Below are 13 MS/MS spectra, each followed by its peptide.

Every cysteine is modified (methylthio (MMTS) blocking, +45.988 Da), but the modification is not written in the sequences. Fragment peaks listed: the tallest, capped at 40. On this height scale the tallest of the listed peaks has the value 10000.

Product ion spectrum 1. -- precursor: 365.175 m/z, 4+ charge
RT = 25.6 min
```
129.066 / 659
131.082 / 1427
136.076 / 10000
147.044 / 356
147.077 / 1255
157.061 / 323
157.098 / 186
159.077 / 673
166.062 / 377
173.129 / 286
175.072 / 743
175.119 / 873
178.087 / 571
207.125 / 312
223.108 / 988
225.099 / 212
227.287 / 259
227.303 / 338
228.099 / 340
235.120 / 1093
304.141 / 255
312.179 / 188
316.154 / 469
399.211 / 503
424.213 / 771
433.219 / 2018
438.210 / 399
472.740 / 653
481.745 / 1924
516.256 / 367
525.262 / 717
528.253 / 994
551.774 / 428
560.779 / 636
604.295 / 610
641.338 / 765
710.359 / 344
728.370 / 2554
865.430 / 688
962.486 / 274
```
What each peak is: y1 +R (175.119), y2 +H (312.179), y3 +S (399.211), y4 +E (528.253), y5 +I (641.338), y6 +S (728.370), y7 +H (865.430), y7++ (433.219), y8 +P (962.486), y8++ (481.745), y9++ +S (525.262), y10++ +A (560.779), y11++ +S (604.295), y6-H2O (710.359), y7-H2O++ (424.213), y8-H2O++ (472.740), y9-H2O++ (516.256), y10-H2O++ (551.774), a2 (223.108), SA-CO internal (131.082), SS-CO internal (147.077), SS-H2O internal (157.061), SA internal (159.077), SS internal (175.072), PH-CO internal (207.125), HS internal (225.099), PH internal (235.120), immonium Y (136.076)
Sequences that fit: {"YSSASPHSIESHR": "99%"}
PTMs: none
Neutral mass: 1456.671 Da

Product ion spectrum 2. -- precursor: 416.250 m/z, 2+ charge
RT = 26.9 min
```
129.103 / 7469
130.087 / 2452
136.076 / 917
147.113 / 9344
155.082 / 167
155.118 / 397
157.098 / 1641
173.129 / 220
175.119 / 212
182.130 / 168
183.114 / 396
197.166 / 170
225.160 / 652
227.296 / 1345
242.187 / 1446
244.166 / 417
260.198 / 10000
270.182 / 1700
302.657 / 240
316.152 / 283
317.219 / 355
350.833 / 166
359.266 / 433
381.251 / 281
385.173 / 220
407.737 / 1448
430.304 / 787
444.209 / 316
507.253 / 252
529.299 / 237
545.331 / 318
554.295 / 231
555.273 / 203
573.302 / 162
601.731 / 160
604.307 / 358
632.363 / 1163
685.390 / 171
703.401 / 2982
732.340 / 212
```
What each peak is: y1 +K (147.113), y2 +L (260.198), y3 +G (317.219), y4 +L (430.304), y5 +D (545.331), y6 +S (632.363), y7 +A (703.401), b7 (685.390), y1-H2O (129.103), y1-NH3 (130.087), y2-H2O (242.187), b2-H2O (182.130), b2-NH3 (183.114), b4-NH3 (385.173), b6-H2O (554.295), b6-NH3 (555.273), precursor-NH3++ (407.737), SDL internal (316.152)
Sequences that fit: {"KASDLGLK": "99%"}
PTMs: none
Neutral mass: 830.485 Da

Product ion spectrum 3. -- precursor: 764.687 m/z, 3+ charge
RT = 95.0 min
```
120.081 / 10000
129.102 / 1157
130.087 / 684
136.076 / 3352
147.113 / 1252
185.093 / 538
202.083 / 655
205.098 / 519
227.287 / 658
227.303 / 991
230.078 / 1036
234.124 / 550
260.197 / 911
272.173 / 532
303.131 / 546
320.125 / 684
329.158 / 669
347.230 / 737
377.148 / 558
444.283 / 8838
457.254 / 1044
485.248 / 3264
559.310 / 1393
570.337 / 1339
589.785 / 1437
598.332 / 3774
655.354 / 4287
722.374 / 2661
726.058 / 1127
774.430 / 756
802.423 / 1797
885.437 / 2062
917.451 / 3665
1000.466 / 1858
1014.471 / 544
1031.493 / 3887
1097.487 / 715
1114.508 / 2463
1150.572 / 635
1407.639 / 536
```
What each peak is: y1 +K (147.113), y2 +L (260.197), y3 +S (347.230), y4 +P (444.283), y5 +D (559.310), y6 +Y (722.374), y7 +Y (885.437), y8 +D (1000.466), y9 +N (1114.508), b3 +RGD (329.158), b5 +GV (485.248), b6 +L (598.332), b7 +G (655.354), b8 +F (802.423), b9 +D (917.451), b10 +N (1031.493), b11++ +F (589.785), b13 +ND (1407.639), y1-H2O (129.102), y1-NH3 (130.087), y9-NH3 (1097.487), b5-H2O++ (234.124), b10-NH3 (1014.471), a5 (457.254), a6 (570.337), a8 (774.430), PS internal (185.093), DN-CO internal (202.083), GF internal (205.098), DN internal (230.078), GFD internal (320.125), FDN internal (377.148), immonium F (120.081), immonium Y (136.076)
Sequences that fit: {"RGDGVLGFDNFNDYYDPSLK": "99%"}
PTMs: none
From protein: UDP-glucuronate 4-epimerase 6 (GAE6, Q9LIS3)
Location: 134-153
Neutral mass: 2291.039 Da

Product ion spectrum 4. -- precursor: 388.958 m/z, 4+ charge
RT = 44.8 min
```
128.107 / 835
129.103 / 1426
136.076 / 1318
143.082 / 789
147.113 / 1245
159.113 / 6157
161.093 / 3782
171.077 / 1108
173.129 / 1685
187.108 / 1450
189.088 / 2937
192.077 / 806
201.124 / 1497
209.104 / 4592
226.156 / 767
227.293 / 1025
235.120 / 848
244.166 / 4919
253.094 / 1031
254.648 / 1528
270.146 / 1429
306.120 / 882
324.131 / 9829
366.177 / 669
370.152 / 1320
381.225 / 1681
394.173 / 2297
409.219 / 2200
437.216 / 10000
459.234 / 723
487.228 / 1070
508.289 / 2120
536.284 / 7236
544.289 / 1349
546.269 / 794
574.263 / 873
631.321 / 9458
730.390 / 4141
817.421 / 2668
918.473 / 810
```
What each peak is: y1 +K (147.113), y2 +P (244.166), y3 +H (381.225), y4 +Y (544.289), y5 +S (631.321), y6 +V (730.390), y7 +S (817.421), y7++ (409.219), y8 +T (918.473), b2 +AH (209.104), b3 +D (324.131), b4 +L (437.216), b5 +V (536.284), y1-H2O (129.103), y2-H2O (226.156), b3-H2O (306.120), a5 (508.289), SV-CO internal (159.113), TS-CO internal (161.093), TS-H2O internal (171.077), VT-CO internal (173.129), SV internal (187.108), TS internal (189.088), VT internal (201.124), HP internal (235.120), HD internal (253.094), HDL internal (366.177), VSYH internal (487.228), immonium Y (136.076)
Sequences that fit: {"AHDLVVTSVSYHPK": "99%"}
PTMs: none
Neutral mass: 1551.803 Da

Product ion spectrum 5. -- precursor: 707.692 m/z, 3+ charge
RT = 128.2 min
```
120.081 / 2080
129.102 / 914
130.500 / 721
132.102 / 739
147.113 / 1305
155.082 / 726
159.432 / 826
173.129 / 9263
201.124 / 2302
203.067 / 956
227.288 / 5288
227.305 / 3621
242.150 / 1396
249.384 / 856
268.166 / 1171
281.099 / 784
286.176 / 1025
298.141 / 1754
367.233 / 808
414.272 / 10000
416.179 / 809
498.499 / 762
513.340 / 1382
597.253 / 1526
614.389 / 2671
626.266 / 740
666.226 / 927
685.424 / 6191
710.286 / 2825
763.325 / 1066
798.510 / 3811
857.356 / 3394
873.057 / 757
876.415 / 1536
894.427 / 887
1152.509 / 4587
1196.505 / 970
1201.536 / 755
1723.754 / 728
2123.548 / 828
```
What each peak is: y1 +K (147.113), y4 +PGL (414.272), y5 +V (513.340), y6 +T (614.389), y7 +A (685.424), y8 +L (798.510), b2 +DS (203.067), b6 (666.226), y1-H2O (129.102), b3-H2O (298.141), PGL internal (268.166), LAT internal (286.176), VPGL internal (367.233)
Sequences that fit: {"DSLSNCLSETNLLATVPGLK": "90%"}
PTMs: only the fixed ones
Neutral mass: 2120.054 Da

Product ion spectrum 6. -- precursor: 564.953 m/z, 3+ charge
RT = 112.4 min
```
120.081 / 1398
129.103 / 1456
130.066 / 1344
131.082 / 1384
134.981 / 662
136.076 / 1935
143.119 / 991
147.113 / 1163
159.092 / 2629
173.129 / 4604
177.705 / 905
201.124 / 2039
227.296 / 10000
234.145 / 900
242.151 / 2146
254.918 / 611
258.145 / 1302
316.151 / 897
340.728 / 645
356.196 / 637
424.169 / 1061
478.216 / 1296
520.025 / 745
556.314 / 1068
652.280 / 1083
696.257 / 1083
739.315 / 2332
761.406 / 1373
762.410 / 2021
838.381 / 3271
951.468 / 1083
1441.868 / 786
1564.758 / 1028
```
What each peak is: y1 +K (147.113), y3 +CQ (424.169), y5 +DI (652.280), y6 +S (739.315), y7 +V (838.381), y8 +L (951.468), b2 +TV (201.124), b5 +IQN (556.314), y1-H2O (129.103), y2-NH3 (258.145), a2 (173.129), SDI internal (316.151), IQN internal (356.196), immonium W (159.092)
Sequences that fit: {"TVIQNWLVSDICQK": "99%"}
PTMs: only the fixed ones
From protein: Beta-hexosaminidase 1 (HEXO1, A7WM73)
Location: 395-408
Neutral mass: 1691.837 Da

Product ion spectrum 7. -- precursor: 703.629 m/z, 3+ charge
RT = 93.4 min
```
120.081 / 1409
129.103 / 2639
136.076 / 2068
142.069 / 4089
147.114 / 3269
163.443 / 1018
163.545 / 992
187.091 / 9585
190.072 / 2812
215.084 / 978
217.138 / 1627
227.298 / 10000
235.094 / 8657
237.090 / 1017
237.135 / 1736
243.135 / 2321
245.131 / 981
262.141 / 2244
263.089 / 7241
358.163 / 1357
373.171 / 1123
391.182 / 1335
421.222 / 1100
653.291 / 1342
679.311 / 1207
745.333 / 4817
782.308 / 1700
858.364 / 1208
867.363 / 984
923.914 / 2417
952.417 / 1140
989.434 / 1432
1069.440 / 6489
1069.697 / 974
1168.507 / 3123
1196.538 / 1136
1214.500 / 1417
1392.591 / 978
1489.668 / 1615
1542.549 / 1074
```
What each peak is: y1 +K (147.114), y2 +D (262.141), y3 +E (391.182), y6 +CLE (782.308), y9 +GMV (1069.440), y10 +V (1168.507), y11++ +H (653.291), y12 +S (1392.591), y13 +P (1489.668), y13++ (745.333), y15++ +ED (867.363), y16++ +L (923.914), y17++ +M (989.434), b2 +MM (263.089), y1-H2O (129.103), y3-H2O (373.171), y3-H2O++ (187.091), y15-H2O++ (858.364), b3-H2O (358.163), a2 (235.094), ML-CO internal (217.138), HV internal (237.135), LE internal (243.135), ML internal (245.131), PSHV internal (421.222)
Sequences that fit: {"MMLEDPSHVGMVCLEEDK": "90%"}
PTMs: only the fixed ones
From protein: Probable alkaline/neutral invertase B (INVB, Q9SW48)
Location: 540-557
Neutral mass: 2107.865 Da

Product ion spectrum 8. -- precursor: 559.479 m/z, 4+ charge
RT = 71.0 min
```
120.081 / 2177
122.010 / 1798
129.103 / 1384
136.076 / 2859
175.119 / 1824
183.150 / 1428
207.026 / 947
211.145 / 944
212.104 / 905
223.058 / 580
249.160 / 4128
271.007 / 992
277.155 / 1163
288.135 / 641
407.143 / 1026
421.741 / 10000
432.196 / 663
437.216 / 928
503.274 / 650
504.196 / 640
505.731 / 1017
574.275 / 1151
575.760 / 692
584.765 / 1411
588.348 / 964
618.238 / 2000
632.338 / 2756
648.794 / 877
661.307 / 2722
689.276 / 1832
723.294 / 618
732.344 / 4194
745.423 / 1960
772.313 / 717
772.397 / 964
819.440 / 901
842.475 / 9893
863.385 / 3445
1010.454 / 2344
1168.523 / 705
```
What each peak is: y1 +R (175.119), y3 +FD (437.216), y4 +H (574.275), y5 +S (661.307), y6 +A (732.344), y7 +M (863.385), y7++ (432.196), y8 +F (1010.454), y8++ (505.731), y10 +GT (1168.523), y10++ (584.765), y12++ +GA (648.794), y13++ +C (723.294), b3 +KEC (407.143), b4 +P (504.196), b5 +N (618.238), b6 +A (689.276), y10-H2O++ (575.760), b7-H2O (772.313), CG internal (207.026), PN internal (212.104), immonium F (120.081)
Sequences that fit: {"KECPNATCGAGTFMASHFDR": "99%"}
PTMs: only the fixed ones
Neutral mass: 2233.887 Da

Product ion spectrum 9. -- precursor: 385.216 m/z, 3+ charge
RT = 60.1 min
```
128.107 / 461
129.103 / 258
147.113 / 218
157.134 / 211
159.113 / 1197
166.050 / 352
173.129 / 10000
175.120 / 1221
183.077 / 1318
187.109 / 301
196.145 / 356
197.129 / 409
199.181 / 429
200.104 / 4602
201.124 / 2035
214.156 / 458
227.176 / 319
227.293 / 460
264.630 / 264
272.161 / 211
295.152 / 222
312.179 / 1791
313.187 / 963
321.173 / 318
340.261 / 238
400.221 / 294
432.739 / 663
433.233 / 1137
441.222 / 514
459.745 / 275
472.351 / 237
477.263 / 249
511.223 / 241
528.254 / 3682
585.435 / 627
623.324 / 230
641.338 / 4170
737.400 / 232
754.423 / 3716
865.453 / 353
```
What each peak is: y1 +R (175.120), y2 +H (312.179), y3 +E (441.222), y4 +S (528.254), y4++ (264.630), y5 +L (641.338), y5++ (321.173), y6 +I (754.423), y8++ +AQ (477.263), b2 +SL (201.124), b3 +A (272.161), b4 +Q (400.221), y2-NH3 (295.152), y4-NH3 (511.223), y5-H2O (623.324), y6-NH3 (737.400), y7-NH3 (865.453), y7-H2O++ (432.739), y7-NH3++ (433.233), a2 (173.129), IL-CO internal (199.181), AQ internal (200.104), IL internal (227.176), LAQ internal (313.187)
Sequences that fit: {"SLAQILSEHR": "99%"}
PTMs: none
Neutral mass: 1152.626 Da

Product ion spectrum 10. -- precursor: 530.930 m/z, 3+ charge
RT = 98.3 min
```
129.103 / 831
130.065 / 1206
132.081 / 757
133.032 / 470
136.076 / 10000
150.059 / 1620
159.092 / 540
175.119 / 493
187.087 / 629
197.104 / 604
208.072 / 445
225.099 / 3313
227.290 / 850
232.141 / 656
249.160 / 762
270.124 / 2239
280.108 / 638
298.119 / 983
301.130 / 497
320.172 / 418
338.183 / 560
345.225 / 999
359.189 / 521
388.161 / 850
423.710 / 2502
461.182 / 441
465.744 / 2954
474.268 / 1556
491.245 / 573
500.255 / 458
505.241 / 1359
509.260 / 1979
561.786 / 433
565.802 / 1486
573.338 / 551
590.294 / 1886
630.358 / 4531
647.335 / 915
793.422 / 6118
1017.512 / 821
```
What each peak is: y1 +R (175.119), y2 +G (232.141), y3 +L (345.225), y4 +E (474.268), y5 +V (573.338), y6 +G (630.358), y7 +Y (793.422), y8++ +H (465.744), y9 +S (1017.512), y9++ (509.260), y10++ +L (565.802), y11++ +Y (647.335), b2 +(-17.03)-QW (298.119), b3 +Y (461.182), y9-H2O++ (500.255), b2-H2O (280.108), a2 (270.124), SH-CO internal (197.104), SH internal (225.099), HY internal (301.130), LSH-H2O internal (320.172), LSH internal (338.183), SHY internal (388.161), immonium Y (136.076), immonium W (159.092)
Sequences that fit: {"(-17.03)-QWYLSHYGVELGR": "99%"}
PTMs: cyclisation to pyroglutamate on the N-terminus
From protein: Small ribosomal subunit protein eS8z (RPS8A, Q93VG5)
Location: 112-124
Neutral mass: 1589.768 Da

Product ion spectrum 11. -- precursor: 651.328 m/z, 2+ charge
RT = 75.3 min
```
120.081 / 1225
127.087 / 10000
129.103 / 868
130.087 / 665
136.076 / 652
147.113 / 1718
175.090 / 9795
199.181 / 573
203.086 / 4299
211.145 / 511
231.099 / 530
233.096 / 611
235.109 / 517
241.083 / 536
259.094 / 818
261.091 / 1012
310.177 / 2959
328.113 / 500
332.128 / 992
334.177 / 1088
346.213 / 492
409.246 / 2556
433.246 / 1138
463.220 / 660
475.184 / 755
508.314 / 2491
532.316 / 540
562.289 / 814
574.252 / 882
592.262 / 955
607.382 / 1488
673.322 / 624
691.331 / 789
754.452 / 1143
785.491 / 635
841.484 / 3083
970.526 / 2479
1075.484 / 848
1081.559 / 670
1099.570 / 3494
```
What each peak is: y1 +K (147.113), y2 +Y (310.177), y3 +V (409.246), y4 +V (508.314), y5 +V (607.382), y6 +F (754.452), y7 +S (841.484), y8 +E (970.526), y9 +E (1099.570), b2 +AM (203.086), b3 +E (332.128), y1-H2O (129.103), y1-NH3 (130.087), y9-H2O (1081.559), a2 (175.090), EE-CO internal (231.099), ME-CO internal (233.096), SF internal (235.109), EE-H2O internal (241.083), EE internal (259.094), ME internal (261.091), SFV internal (334.177), FVV internal (346.213), SFVV internal (433.246), ESFV internal (463.220), immonium F (120.081), immonium Y (136.076)
Sequences that fit: {"AMEESFVVVYK": "99%"}
PTMs: none
Neutral mass: 1300.641 Da

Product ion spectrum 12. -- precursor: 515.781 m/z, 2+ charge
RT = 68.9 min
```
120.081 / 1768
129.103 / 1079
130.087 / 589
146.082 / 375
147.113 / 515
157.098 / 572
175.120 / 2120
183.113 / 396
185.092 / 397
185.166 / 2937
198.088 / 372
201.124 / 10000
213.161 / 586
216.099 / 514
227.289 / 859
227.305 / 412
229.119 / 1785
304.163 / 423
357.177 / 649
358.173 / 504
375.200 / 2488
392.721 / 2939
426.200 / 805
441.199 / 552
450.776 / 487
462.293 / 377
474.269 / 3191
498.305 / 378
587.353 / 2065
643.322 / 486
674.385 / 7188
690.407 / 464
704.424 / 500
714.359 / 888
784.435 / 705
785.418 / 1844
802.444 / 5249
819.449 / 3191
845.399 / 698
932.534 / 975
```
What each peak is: y1 +R (175.120), y2 +E (304.163), y3 +A (375.200), y4 +V (474.269), y5 +L (587.353), y6 +S (674.385), y7 +Q (802.444), b2 +DI (229.119), b3 +Q (357.177), y3-NH3 (358.173), y7-H2O (784.435), y7-NH3 (785.418), y7-H2O++ (392.721), b4-H2O (426.200), a2 (201.124), LV-CO internal (185.166), QS-H2O internal (198.088), LV internal (213.161), QS internal (216.099)
Sequences that fit: {"DIQSLVAER": "99%"}
PTMs: none
Neutral mass: 1029.547 Da

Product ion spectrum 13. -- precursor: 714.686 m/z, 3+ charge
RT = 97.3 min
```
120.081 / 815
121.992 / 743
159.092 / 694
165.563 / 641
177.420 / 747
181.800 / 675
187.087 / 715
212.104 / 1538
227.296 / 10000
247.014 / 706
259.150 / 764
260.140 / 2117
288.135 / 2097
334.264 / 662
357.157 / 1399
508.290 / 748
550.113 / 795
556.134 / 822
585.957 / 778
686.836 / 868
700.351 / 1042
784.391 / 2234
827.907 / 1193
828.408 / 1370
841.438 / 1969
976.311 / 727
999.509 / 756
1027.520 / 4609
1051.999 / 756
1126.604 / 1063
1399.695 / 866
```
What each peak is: y9 (1027.520), y13 (1399.695), y13++ (700.351), y15++ +PA (784.391), y16++ +S (827.907), b2 +TW (288.135), b3-H2O (357.157), a2 (260.140), immonium W (159.092), y16++ iso1 (828.408)
Sequences that fit: {"TWSISPATGDVPHLSCLGVR": "90%"}
PTMs: only the fixed ones
Neutral mass: 2141.036 Da

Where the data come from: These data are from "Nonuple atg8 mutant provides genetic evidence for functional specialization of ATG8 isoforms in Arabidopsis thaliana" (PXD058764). Organism(s): Arabidopsis thaliana. Recorded for this sample: strain: Col-0; material: seedlings, 7-day-old; extract: streptavidin pull-down of biotinylated proteins, on-bead trypsin digest. The enzyme used for digestion was trypsin. Data were collected with HCD fragmentation on Orbitrap Exploris 480.